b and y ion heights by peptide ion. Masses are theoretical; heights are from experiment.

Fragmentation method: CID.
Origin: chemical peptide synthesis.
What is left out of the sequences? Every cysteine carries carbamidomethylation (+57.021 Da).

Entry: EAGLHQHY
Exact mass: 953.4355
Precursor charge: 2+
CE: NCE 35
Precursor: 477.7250
pic 182.081 intensité 70 y1
pic 201.087 intensité 10 b2
pic 258.108 intensité 10 b3
pic 292.632 intensité 23 y4^2+
pic 318.659 intensité 1 b6^2+
pic 319.140 intensité 20 y2
pic 349.174 intensité 10 y5^2+
pic 371.193 intensité 10 b4
pic 377.685 intensité 80 y6^2+
pic 387.188 intensité 100 b7^2+
pic 413.204 intensité 69 y7^2+
pic 447.199 intensité 45 y3
pic 508.251 intensité 21 b5
pic 584.258 intensité 80 y4
pic 636.310 intensité 6 b6
pic 697.342 intensité 7 y5
pic 754.363 intensité 45 y6
pic 773.369 intensité 69 b7
pic 825.400 intensité 1 y7

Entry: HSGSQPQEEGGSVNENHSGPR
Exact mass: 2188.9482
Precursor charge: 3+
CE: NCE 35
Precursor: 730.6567
pic 225.098 intensité 9 b2
pic 272.172 intensité 5 y2
pic 277.146 intensité 5 y5^2+
pic 329.193 intensité 9 y3
pic 334.167 intensité 2 y6^2+
pic 416.225 intensité 23 y4
pic 426.186 intensité 2 b8^2+
pic 455.710 intensité 14 y8^2+
pic 490.707 intensité 5 b9^2+
pic 497.210 intensité 35 b5
pic 505.244 intensité 9 y9^2+
pic 519.218 intensité 5 b10^2+
pic 548.760 intensité 9 y10^2+
pic 553.284 intensité 12 y5
pic 577.271 intensité 9 y11^2+
pic 591.245 intensité 5 b12^2+
pic 605.782 intensité 28 y12^2+
pic 667.327 intensité 28 y6
pic 670.303 intensité 23 y13^2+
pic 697.800 intensité 5 b14^2+
pic 722.322 intensité 16 b7
pic 796.370 intensité 14 y7
pic 847.380 intensité 100 y16^2+
pic 851.364 intensité 12 b8
pic 887.872 intensité 16 b17^2+
pic 910.413 intensité 51 y8
pic 911.409 intensité 26 y17^2+
pic 931.388 intensité 12 b18^2+
pic 954.925 intensité 16 y18^2+
pic 959.899 intensité 7 b19^2+
pic 980.407 intensité 14 b9
pic 983.436 intensité 86 y19^2+
pic 1008.426 intensité 2 b20^2+
pic 1009.481 intensité 19 y9
pic 1026.952 intensité 72 y20^2+
pic 1037.428 intensité 5 b10
pic 1094.450 intensité 5 b11
pic 1096.513 intensité 5 y10
pic 1153.534 intensité 7 y11
pic 1181.482 intensité 7 b12
pic 1210.556 intensité 14 y12
pic 1280.550 intensité 5 b13
pic 1339.599 intensité 5 y13
pic 1523.636 intensité 2 b15

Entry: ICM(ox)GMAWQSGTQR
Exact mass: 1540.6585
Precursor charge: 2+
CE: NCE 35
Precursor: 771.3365
pic 274.122 intensité 16 b2
pic 303.178 intensité 7 y2
pic 404.225 intensité 10 y3
pic 421.157 intensité 8 b3
pic 461.247 intensité 31 y4
pic 467.230 intensité 8 y8^2+
pic 478.179 intensité 5 b4
pic 532.751 intensité 3 y9^2+
pic 548.279 intensité 69 y5
pic 561.261 intensité 3 y10^2+
pic 609.219 intensité 34 b5
pic 634.779 intensité 33 y11^2+
pic 676.337 intensité 79 y6
pic 680.256 intensité 48 b6
pic 714.794 intensité 30 y12^2+
pic 862.417 intensité 100 y7
pic 866.336 intensité 34 b7
pic 933.454 intensité 82 y8
pic 994.394 intensité 36 b8
pic 1064.494 intensité 13 y9
pic 1081.426 intensité 13 b9
pic 1121.516 intensité 43 y10
pic 1138.448 intensité 10 b10
pic 1239.495 intensité 5 b11
pic 1268.551 intensité 38 y11
pic 1367.554 intensité 15 b12

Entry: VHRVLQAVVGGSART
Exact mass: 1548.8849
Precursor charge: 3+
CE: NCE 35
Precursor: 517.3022
pic 324.177 intensité 8 y7^2+
pic 347.204 intensité 2 y3
pic 367.227 intensité 5 b6^2+
pic 373.711 intensité 2 y8^2+
pic 402.746 intensité 19 b7^2+
pic 434.236 intensité 4 y4
pic 452.280 intensité 100 b8^2+
pic 473.259 intensité 2 y10^2+
pic 491.257 intensité 18 y5
pic 492.304 intensité 4 b4
pic 501.814 intensité 61 b9^2+
pic 530.325 intensité 25 b10^2+
pic 548.279 intensité 50 y6
pic 558.835 intensité 5 b11^2+
pic 602.352 intensité 4 b12^2+
pic 605.388 intensité 1 b5
pic 647.347 intensité 36 y7
pic 657.386 intensité 3 y13^2+
pic 715.921 intensité 5 b14^2+
pic 733.447 intensité 1 b6
pic 746.416 intensité 2 y8
pic 804.484 intensité 3 b7
pic 817.453 intensité 2 y9
pic 903.552 intensité 7 b8

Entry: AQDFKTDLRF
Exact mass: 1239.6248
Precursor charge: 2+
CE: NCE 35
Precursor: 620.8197
pic 200.103 intensité 3 b2
pic 315.130 intensité 12 b3
pic 322.187 intensité 18 y2
pic 390.224 intensité 2 y6^2+
pic 435.271 intensité 100 y3
pic 460.230 intensité 3 b8^2+
pic 462.198 intensité 7 b4
pic 463.758 intensité 8 y7^2+
pic 521.272 intensité 24 y8^2+
pic 538.280 intensité 47 b9^2+
pic 550.298 intensité 5 y4
pic 585.301 intensité 6 y9^2+
pic 590.293 intensité 13 b5
pic 651.346 intensité 18 y5
pic 691.341 intensité 2 b6
pic 779.441 intensité 12 y6
pic 806.368 intensité 63 b7
pic 919.452 intensité 4 b8
pic 926.509 intensité 11 y7
pic 1041.536 intensité 11 y8
pic 1075.553 intensité 8 b9

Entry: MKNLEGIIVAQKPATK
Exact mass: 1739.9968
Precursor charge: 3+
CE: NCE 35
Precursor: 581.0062
pic 260.143 intensité 6 b2
pic 372.224 intensité 4 y7^2+
pic 374.186 intensité 3 b3
pic 416.250 intensité 9 y4
pic 421.758 intensité 5 y8^2+
pic 450.255 intensité 5 b8^2+
pic 478.300 intensité 2 y9^2+
pic 487.270 intensité 2 b4
pic 499.789 intensité 1 b9^2+
pic 534.842 intensité 1 y10^2+
pic 535.307 intensité 1 b10^2+
pic 544.345 intensité 7 y5
pic 563.353 intensité 9 y11^2+
pic 616.312 intensité 2 b5
pic 627.874 intensité 12 y12^2+
pic 663.384 intensité 1 b12^2+
pic 672.404 intensité 8 y6
pic 673.334 intensité 4 b6
pic 684.417 intensité 16 y13^2+
pic 741.438 intensité 100 y14^2+
pic 743.441 intensité 19 y7
pic 747.429 intensité 2 b14^2+
pic 786.418 intensité 9 b7
pic 797.953 intensité 4 b15^2+
pic 805.485 intensité 16 y15^2+
pic 842.509 intensité 11 y8
pic 899.502 intensité 7 b8
pic 955.594 intensité 5 y9
pic 998.570 intensité 3 b9

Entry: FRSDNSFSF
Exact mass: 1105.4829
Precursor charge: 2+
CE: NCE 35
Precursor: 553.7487
pic 166.086 intensité 17 y1
pic 253.118 intensité 59 y2
pic 304.177 intensité 7 b2
pic 400.187 intensité 9 y3
pic 427.693 intensité 3 b7^2+
pic 471.209 intensité 42 b8^2+
pic 480.215 intensité 3 y8^2+
pic 487.219 intensité 5 y4
pic 506.236 intensité 4 b4
pic 601.262 intensité 2 y5
pic 620.279 intensité 8 b5
pic 707.311 intensité 15 b6
pic 803.321 intensité 8 y7
pic 854.379 intensité 100 b7
pic 941.411 intensité 55 b8